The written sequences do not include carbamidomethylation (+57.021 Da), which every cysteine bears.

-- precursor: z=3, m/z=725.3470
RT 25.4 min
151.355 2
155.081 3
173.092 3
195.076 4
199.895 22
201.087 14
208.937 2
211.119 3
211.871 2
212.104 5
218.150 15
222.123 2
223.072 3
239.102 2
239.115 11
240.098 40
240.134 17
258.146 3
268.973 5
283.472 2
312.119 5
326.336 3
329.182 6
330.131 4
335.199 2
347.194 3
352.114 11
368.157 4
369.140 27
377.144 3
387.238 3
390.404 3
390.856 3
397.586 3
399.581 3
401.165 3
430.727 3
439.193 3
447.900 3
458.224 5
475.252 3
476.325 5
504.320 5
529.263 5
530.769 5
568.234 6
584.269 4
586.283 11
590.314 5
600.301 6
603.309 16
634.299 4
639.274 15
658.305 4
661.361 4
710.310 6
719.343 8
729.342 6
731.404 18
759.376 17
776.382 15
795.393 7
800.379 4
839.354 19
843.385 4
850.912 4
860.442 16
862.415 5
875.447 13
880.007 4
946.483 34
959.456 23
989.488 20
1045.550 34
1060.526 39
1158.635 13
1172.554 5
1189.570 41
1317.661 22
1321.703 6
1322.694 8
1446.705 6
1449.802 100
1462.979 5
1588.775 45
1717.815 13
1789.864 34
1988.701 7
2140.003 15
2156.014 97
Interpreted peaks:
y2 218.150
y3 347.194
y4 475.252
y5 603.309
y6 731.404
y7 860.442
y7(2+) 430.727
y8 989.488
y9 1060.526
y9(2+) 530.769
y10 1189.570
y11 1317.661
y12 1446.705
y13(2+) 759.376
y14 1588.775
y15 1717.815
y17(2+) 959.456
y3-18 329.182
y4-17 458.224
y5-17 586.283
b2-18 239.115
b2-17 240.098
b3-18 368.157
b3-17 369.140
b4-18 439.193
b5-18 568.234
b6-18 639.274
b7-18 710.310
b8-18 839.354
b11-18(2+) 584.269
precursor-18(3+) 719.343
internal EA-28 173.092
internal EA 201.087
internal EK-18 240.134
internal EK 258.146
internal EAE-18 312.119
internal EAE 330.131
internal EAEA 401.165
Best hit: QQEAEAAEKEAEEKQQEAK
Confidence in the match: high
Elemental formula: C88H144N26O38
Precursor error: +2.6 ppm
Share of listed intensity explained: 48%
Backbone bonds with an ion: 15 of 18
Observed mass: 2173.019 Da
Another precursor seems to contribute: KYLVAVGEKDAEK, 2+, precursor 725.40. Ions: b4 504.320, y5 590.314, y7 776.382, y8 875.447, y9 946.483, y10 1045.550, y11 1158.635, y12 1321.703

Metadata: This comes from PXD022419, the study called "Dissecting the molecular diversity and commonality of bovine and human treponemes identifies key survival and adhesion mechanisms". The sample: organism: Treponema phagedenis; material: cell pellet. The sample was digested using trypsin. The peptides were measured on Q Exactive.